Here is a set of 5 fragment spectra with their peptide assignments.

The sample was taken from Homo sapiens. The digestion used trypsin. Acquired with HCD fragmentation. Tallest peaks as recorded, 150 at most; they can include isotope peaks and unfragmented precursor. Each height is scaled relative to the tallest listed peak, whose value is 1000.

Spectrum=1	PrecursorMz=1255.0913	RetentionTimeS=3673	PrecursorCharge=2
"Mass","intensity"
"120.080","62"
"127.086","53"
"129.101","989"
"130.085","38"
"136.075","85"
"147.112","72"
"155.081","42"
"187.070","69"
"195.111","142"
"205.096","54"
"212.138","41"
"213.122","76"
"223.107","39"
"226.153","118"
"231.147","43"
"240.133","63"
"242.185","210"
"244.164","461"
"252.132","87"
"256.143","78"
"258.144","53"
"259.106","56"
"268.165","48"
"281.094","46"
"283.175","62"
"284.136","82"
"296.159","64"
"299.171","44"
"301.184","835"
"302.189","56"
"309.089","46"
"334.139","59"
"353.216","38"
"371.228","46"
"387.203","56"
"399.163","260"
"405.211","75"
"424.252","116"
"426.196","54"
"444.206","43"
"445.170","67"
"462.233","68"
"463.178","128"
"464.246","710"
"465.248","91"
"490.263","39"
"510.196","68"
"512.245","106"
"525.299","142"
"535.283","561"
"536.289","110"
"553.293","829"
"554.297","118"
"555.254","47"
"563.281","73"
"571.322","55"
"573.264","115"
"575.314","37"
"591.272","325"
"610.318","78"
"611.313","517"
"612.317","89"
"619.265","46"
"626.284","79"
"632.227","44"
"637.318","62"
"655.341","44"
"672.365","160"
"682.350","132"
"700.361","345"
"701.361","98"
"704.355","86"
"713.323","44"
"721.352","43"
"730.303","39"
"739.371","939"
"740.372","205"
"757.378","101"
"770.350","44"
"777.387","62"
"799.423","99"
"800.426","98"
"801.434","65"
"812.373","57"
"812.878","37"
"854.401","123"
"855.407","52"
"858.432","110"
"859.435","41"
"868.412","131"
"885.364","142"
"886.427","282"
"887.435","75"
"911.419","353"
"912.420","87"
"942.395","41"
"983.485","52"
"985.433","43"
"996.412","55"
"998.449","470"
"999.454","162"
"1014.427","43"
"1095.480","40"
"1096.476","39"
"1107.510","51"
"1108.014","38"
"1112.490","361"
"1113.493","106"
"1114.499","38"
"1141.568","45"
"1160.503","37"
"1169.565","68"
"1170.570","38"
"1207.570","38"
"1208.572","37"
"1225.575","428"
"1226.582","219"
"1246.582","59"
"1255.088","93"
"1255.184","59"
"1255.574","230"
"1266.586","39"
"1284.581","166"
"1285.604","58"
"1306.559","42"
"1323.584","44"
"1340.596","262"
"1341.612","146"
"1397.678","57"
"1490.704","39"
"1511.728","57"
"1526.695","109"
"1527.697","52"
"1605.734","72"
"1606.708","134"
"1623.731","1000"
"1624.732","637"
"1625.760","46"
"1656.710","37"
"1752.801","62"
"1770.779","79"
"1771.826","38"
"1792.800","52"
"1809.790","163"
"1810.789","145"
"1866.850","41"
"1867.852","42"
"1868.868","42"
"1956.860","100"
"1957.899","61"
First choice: (pyro)-QALKEFGEPWDLNSGDGAFYGPK
How sure: high, 99%
Not ruled out: none found
Explained intensity: 79%; Order taken from the database: Q1-L3
Interpreted peaks:
mz,ion
120.080,imm F
129.101,y1-H2O
130.085,y1-NH3
136.075,imm Y
147.112,y1
155.081,a2
187.070,internal GE
205.096,internal FG
226.153,y2-H2O
240.133,internal KE-H2O
242.185,internal LK
244.164,y2
256.143,internal PW-CO
258.144,internal KE
268.165,a3
283.175,y3-H2O
284.136,internal PW
296.159,b3
301.184,y3
302.189,y3 13C
334.139,internal EFG
353.216,internal LKE-H2O
371.228,internal LKE
387.203,internal KEF-H2O
399.163,internal PWD
405.211,internal KEF
424.252,b4
462.233,internal KEFG
463.178,internal EFGE
464.246,y4
465.248,y4 13C
512.245,internal PWDL
525.299,a5
535.283,b5-H2O
536.289,b5-H2O 13C
553.293,b5
554.297,b5 13C
611.313,y5
612.317,y5 13C
626.284,internal PWDLN
672.365,a6
682.350,y6
700.361,b6
701.361,b6 13C
713.323,internal PWDLNS
739.371,y7
740.372,y7 13C
757.378,b7
812.373,y15(2+)
812.878,y15(2+) 13C
854.401,y8
855.407,y8 13C
858.432,a8
859.435,a8 13C
868.412,b8-H2O
886.427,b8
887.435,b8 13C
911.419,y9
912.420,y9 13C
983.485,b9
998.449,y10
999.454,y10 13C
1107.510,y20(2+)
1108.014,y20(2+) 13C
1112.490,y11
1113.493,y11 13C
1114.499,y11 13C2
1169.565,b10
1170.570,b10 13C
1207.570,y12-H2O
1208.572,y12-H2O 13C
1225.575,y12
1226.582,y12 13C
1284.581,b11
1323.584,y13-NH3
1340.596,y13
1605.734,y15-H2O
1606.708,y15-NH3
1623.731,y15
1624.732,y15 13C
1770.779,b16
1809.790,y17
1810.789,y17 13C
1956.860,y18

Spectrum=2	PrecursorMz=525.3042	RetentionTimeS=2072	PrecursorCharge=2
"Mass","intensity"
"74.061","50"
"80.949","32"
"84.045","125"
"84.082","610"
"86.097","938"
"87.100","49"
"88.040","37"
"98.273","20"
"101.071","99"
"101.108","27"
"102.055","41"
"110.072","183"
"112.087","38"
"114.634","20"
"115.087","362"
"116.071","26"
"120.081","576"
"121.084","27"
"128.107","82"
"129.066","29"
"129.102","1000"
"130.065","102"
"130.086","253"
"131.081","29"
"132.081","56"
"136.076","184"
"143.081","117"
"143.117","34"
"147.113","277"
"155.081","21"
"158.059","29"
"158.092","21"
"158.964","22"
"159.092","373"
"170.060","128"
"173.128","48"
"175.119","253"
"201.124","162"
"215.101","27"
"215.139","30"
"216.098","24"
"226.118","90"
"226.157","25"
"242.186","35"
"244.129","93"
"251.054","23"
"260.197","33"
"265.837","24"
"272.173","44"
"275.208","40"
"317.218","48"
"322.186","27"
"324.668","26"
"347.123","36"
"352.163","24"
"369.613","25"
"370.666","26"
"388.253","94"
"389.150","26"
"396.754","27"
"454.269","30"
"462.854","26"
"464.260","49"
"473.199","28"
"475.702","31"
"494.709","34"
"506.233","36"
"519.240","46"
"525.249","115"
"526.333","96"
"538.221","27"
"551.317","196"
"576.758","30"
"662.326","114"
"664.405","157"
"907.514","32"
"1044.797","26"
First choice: (carb)-VDKLYAGLK
How sure: high, 99%
Not ruled out: none found
Explained intensity: 54%; Order taken from the database: none
Interpreted peaks:
mz,ion
84.082,imm K-NH3
86.097,imm L/I
87.100,imm L/I 13C
88.040,imm D
101.108,imm K
115.087,a1
129.102,y1-H2O
130.086,y1-NH3
136.076,imm Y
143.081,b1
147.113,y1
242.186,y2-H2O
260.197,y2
317.218,y3
388.253,y4
396.754,y7(2+)
454.269,y8(2+)
551.317,y5
664.405,y6
907.514,y8

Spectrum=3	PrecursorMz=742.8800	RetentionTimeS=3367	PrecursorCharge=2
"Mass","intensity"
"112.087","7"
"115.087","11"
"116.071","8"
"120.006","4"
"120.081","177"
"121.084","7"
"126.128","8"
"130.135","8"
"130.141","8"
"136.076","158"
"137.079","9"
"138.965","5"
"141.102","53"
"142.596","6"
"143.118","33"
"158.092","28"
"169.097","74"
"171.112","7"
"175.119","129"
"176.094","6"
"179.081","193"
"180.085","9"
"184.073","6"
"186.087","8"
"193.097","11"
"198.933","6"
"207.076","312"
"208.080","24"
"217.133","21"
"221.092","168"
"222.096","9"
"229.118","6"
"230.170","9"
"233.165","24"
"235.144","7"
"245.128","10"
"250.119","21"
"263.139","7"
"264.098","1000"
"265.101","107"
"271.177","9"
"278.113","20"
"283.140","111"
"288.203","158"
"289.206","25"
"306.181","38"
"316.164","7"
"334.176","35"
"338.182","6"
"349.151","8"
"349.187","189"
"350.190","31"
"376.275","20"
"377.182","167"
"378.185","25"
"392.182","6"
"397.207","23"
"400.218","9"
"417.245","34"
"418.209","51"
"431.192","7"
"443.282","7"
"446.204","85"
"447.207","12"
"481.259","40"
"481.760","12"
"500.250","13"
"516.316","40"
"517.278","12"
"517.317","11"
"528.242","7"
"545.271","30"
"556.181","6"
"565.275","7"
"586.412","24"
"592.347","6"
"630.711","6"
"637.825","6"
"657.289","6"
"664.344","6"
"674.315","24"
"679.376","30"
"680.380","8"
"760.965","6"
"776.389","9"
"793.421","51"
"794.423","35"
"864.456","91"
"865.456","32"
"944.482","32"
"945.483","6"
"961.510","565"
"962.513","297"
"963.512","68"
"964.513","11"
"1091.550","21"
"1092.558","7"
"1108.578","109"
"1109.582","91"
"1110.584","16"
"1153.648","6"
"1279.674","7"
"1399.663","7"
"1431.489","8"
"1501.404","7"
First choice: (carb)-YGLFPANYVELR
How sure: high, 99%
Not ruled out: none found
Explained intensity: 89%; Order taken from the database: none
Interpreted peaks:
mz,ion
112.087,imm R-NH3
120.081,imm F
121.084,imm F 13C
136.076,imm Y
137.079,imm Y 13C
141.102,internal PA-CO
143.118,internal GL-CO
158.092,y1-NH3
169.097,internal PA
171.112,internal GL
175.119,y1
179.081,a1
180.085,a1 13C
186.087,internal AN
207.076,b1
208.080,b1 13C
217.133,internal FP-CO
229.118,internal VE
235.144,internal YV-CO
245.128,internal FP
250.119,internal NY-CO
263.139,internal YV
264.098,b2
265.101,b2 13C
271.177,y2-NH3
278.113,internal NY
283.140,internal PAN
288.203,y2
289.206,y2 13C
316.164,internal FPA
349.151,internal ANY
349.187,a3
350.190,a3 13C
377.182,b3
378.185,b3 13C
392.182,internal YVE
400.218,y3-NH3
417.245,y3
446.204,internal PANY
447.207,internal PANY 13C
481.259,y8(2+)
481.760,y8(2+) 13C
516.316,y4
517.317,y4 13C
545.271,internal PANYV
674.315,internal PANYVE
679.376,y5
680.380,y5 13C
776.389,y6-NH3
793.421,y6
794.423,y6 13C
864.456,y7
865.456,y7 13C
944.482,y8-NH3
945.483,y8-NH3 13C
961.510,y8
962.513,y8 13C
963.512,y8 13C2
964.513,y8 13C3
1091.550,y9-NH3
1092.558,y9-NH3 13C
1108.578,y9
1109.582,y9 13C
1110.584,y9 13C2

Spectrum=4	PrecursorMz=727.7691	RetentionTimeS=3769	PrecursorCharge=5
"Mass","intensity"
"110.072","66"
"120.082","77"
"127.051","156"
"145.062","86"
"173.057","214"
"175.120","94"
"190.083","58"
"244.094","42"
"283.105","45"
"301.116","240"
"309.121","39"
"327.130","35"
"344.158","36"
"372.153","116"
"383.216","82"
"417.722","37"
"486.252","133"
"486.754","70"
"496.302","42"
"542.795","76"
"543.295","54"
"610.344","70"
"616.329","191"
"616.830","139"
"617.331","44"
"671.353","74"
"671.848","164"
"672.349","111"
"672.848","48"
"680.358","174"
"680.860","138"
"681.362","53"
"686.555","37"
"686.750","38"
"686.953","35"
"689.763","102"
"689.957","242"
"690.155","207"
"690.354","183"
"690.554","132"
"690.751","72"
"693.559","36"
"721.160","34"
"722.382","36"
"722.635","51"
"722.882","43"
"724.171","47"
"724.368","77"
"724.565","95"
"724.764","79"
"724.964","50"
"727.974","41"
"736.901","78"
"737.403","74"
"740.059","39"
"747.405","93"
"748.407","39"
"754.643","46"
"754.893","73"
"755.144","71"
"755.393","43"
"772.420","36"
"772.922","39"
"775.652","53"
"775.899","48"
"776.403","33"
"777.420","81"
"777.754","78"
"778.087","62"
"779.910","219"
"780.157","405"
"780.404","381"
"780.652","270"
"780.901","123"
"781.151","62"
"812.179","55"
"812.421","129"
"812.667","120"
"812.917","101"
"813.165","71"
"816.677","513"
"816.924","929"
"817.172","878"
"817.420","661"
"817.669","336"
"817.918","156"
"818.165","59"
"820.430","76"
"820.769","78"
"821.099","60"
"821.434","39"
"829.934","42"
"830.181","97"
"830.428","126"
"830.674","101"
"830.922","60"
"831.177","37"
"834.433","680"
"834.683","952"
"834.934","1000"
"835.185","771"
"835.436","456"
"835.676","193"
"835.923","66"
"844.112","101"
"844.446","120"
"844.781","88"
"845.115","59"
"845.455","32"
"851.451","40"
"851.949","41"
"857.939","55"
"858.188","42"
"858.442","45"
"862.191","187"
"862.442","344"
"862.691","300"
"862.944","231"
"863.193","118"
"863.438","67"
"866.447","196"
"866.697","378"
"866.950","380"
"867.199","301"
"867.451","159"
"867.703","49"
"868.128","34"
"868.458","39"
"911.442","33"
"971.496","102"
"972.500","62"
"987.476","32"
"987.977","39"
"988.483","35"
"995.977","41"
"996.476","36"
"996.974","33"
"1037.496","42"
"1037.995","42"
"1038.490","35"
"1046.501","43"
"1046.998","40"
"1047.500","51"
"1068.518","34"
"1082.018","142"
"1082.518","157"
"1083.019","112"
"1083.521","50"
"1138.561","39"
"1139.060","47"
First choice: GDQAFTEREAAEIMRDIGTAIQFLHSHNIAHR
How sure: high, 99%
Not ruled out: none found
Explained intensity: 29%; Order taken from the database: G1-D2, F5-A10, I13-I17, A30-H31
Interpreted peaks:
mz,ion
110.072,imm H
120.082,imm F
145.062,a2
173.057,b2
175.120,y1
283.105,b3-H2O
301.116,b3
344.158,a4
372.153,b4
383.216,y3
417.722,y7(2+)
486.252,y8(2+)
486.754,y8(2+) 13C
496.302,y4
542.795,y9(2+)
543.295,y9(2+) 13C
610.344,y5
616.329,y10(2+)
616.830,y10(2+) 13C
617.331,y10(2+) 13C2
671.353,y11-H2O(2+)
671.848,y11-NH3(2+)
672.349,y11-NH3(2+) 13C
672.848,y11-NH3(2+) 13C2
680.358,y11(2+)
680.860,y11(2+) 13C
681.362,y11(2+) 13C2
724.171,precursor-H2O(5+)
724.368,precursor-NH3(5+)
724.565,precursor-NH3(5+) 13C
724.764,precursor-NH3(5+) 13C2
724.964,precursor-NH3(5+) 13C3
736.901,y12(2+)
737.403,y12(2+) 13C
747.405,y6
748.407,y6 13C
772.420,y13(2+)
772.922,y13(2+) 13C
777.420,y20(3+)
777.754,y20(3+) 13C
778.087,y20(3+) 13C2
820.430,y21(3+)
820.769,y21(3+) 13C
821.099,y21(3+) 13C2
821.434,y21(3+) 13C3
834.433,y7
844.112,y22(3+)
844.446,y22(3+) 13C
844.781,y22(3+) 13C2
845.115,y22(3+) 13C3
851.451,y15(2+)
851.949,y15(2+) 13C
971.496,y8
972.500,y8 13C
995.977,b18(2+)
996.476,b18(2+) 13C
996.974,b18(2+) 13C2
1037.496,b19-H2O(2+)
1037.995,b19-H2O(2+) 13C
1038.490,b19-H2O(2+) 13C2
1046.501,b19(2+)
1046.998,b19(2+) 13C
1047.500,b19(2+) 13C2
1082.018,b20(2+)
1082.518,b20(2+) 13C
1083.019,b20(2+) 13C2
1083.521,b20(2+) 13C3
1138.561,b21(2+)
1139.060,b21(2+) 13C

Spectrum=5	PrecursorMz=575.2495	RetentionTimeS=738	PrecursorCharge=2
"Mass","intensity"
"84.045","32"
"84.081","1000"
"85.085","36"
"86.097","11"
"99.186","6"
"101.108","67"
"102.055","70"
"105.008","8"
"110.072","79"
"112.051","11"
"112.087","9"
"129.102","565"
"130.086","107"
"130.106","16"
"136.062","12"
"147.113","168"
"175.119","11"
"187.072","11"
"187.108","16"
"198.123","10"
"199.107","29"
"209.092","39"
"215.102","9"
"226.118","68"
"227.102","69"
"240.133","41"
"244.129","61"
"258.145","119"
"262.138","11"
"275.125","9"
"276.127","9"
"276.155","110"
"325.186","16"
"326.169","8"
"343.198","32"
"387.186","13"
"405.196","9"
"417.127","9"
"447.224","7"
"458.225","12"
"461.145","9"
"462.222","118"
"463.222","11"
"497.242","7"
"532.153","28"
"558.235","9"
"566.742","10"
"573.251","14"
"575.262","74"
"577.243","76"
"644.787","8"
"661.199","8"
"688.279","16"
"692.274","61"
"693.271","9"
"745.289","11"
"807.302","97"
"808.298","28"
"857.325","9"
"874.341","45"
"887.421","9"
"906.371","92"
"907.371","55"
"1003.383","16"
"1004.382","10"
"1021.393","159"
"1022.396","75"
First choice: KDVDDDGEEK
How sure: high, 99%
Not ruled out: none found
Explained intensity: 88%; Order taken from the database: none
Interpreted peaks:
mz,ion
84.045,imm E-H2O
84.081,imm K-NH3
85.085,imm K-NH3 13C
101.108,a1
102.055,imm E
129.102,y1-H2O
130.086,y1-NH3
130.106,y1-H2O 13C
147.113,y1
187.072,internal GE
187.108,internal DV-CO
215.102,internal DV
226.118,b2-H2O
227.102,b2-NH3
244.129,b2
258.145,y2-H2O
276.155,y2
325.186,b3-H2O
326.169,b3-NH3
343.198,b3
387.186,y3-H2O
405.196,y3
417.127,internal DDGE
458.225,b4
462.222,y4
463.222,y4 13C
573.251,b5
577.243,y5
688.279,b6
692.274,y6
693.271,y6 13C
807.302,y7
808.298,y7 13C
857.325,b8-NH3
874.341,b8
906.371,y8
907.371,y8 13C
1003.383,b9
1004.382,b9 13C
1021.393,y9
1022.396,y9 13C